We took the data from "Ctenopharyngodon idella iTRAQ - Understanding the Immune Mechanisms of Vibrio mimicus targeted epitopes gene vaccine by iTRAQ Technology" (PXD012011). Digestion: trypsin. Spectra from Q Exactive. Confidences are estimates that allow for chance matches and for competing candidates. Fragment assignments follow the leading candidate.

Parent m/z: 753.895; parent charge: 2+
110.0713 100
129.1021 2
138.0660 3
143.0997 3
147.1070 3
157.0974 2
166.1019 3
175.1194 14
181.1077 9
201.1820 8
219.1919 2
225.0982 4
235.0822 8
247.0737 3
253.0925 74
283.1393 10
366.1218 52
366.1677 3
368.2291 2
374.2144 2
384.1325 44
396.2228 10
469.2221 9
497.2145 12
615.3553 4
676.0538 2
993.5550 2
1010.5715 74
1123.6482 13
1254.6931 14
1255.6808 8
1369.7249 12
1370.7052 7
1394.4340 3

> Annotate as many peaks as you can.
110.0713 is imm(H) | 175.1194 is y1 | 225.0982 is a2 | 235.0822 is b2-18 | 247.0737 is internal-DM | 253.0925 is b2 | 283.1393 is internal-PAN | 366.1218 is b3-18 | 374.2144 is y3 | 384.1325 is b3 | 396.2228 is internal-LPAN | 469.2221 is a4 | 497.2145 is b4 | 615.3553 is y5 | 993.5550 is y9-17 | 1010.5715 is y9 | 1123.6482 is y10 | 1254.6931 is y11 | 1369.7249 is y12

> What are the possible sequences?
HDMLPANLLQAQR, very strong

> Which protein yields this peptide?
6-phosphogluconate dehydrogenase, decarboxylating (6GPD, A0A140ZY65), residues 241 to 253.

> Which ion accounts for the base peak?
The ion observed at m/z 110.0713 is imm(H). It represents the immonium ion of histidine.